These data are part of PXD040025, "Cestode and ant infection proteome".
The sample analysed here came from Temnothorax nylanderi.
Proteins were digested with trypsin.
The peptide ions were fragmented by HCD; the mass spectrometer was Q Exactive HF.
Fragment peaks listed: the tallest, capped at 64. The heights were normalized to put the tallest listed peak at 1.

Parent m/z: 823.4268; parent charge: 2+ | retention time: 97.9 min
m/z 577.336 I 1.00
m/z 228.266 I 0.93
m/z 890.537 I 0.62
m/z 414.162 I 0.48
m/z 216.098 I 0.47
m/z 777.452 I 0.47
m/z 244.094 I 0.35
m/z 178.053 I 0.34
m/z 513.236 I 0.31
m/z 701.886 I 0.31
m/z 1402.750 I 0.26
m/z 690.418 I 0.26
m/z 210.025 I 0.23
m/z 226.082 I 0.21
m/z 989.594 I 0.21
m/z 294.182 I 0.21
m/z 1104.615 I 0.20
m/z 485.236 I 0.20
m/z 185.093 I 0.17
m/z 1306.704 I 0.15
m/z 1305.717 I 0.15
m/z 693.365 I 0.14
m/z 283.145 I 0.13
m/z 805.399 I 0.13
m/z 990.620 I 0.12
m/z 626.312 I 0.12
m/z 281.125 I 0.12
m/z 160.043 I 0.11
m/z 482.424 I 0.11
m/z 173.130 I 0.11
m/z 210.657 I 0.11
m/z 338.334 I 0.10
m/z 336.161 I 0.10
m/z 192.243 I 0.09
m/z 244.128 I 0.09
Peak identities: 294.182 (y(2)) | 577.336 (y(5)) | 690.418 (y(6)) | 777.452 (y(7)) | 890.537 (y(8)) | 989.594 (y(9)) | 1305.717 (y(12)) | 1402.750 (y(13)) | 701.886 (y(13)^2) | 244.094 (b(2)) | 693.365 (y(13)-NH3^2) | 226.082 (b(2)-H2O) | 216.098 (a(2)) | 185.093 (int(PS)) | 414.162 (int(PSND)) | 626.312 (int(PSNDVI))
Assignment: NEPSNDVISLPSVFK
Chance of being right: 0.99
Formula: C73H116N18O25
Calculated monoisotopic mass: 1644.8359 Da
Error: +1.9 ppm
Explained intensity: 59%
Cleavages seen: 8 of 14
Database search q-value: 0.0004
Observed mass: 1644.839 Da